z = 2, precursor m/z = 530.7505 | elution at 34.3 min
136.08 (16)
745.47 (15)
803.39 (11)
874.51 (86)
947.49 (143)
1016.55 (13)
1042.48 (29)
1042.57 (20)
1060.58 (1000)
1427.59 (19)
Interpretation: QEDTDRPSI (0.60); alternatively something else (0.40)
What each peak is: 803.39 -> y7

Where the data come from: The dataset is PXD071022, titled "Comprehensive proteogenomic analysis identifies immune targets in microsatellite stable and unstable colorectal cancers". This sample is of Homo sapiens origin. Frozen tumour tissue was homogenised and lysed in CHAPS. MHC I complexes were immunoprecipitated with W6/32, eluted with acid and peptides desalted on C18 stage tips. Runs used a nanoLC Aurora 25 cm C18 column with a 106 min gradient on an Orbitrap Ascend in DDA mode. Conditions of this sample: material: primary tumor tissue (large intestine); clinical group: mucinous adenocarcinoma; extract: HLA class I peptides (W6/32 immunoprecipitation). There was no protease digestion in this experiment. MS used: Orbitrap Ascend.